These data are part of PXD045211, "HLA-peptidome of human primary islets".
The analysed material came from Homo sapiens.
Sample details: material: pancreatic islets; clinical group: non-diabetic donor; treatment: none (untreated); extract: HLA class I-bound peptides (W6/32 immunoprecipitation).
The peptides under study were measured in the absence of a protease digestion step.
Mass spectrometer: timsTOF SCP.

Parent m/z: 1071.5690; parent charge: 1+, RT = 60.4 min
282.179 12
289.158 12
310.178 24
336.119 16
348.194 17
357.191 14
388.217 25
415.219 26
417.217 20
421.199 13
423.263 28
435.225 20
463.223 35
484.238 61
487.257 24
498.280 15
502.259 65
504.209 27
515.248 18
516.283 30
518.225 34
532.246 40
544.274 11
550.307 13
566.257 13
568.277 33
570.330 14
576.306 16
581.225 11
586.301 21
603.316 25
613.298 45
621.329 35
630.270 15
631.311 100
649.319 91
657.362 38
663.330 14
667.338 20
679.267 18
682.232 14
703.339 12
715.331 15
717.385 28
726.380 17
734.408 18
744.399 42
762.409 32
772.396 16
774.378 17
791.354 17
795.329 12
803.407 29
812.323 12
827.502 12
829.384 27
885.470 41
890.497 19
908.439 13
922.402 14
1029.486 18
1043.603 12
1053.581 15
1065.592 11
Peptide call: SVLDSFLKY
Confidence in the match: 99%
Other possibilities: none
PTMs: none
Molecular formula: C51H78N10O15
Calculated monoisotopic mass: 1070.5648 Da
Mass error: -2.9 ppm
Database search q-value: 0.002
Protein: Spatacsin (SPG11, Q96JI7)
Position in protein: 828-836
Organism: Homo sapiens
Order not shown by the fragments: S1-V2
Fragment ions: 310.178 = y2 +KY, 423.263 = y3 +L, 570.330 = y4 +F, 657.362 = y5 +S, 772.396 = y6 +D, 885.470 = y7 +L, 415.219 = b4, 502.259 = b5 +S, 649.319 = b6 +F, 762.409 = b7 +L, 890.497 = b8 +K, 484.238 = b5-H2O, 631.311 = b6-H2O, 744.399 = b7-H2O, 621.329 = a6, 734.408 = a7, 1053.581 = precursor-H2O, 348.194 = int SFL, 463.223 = int LDSF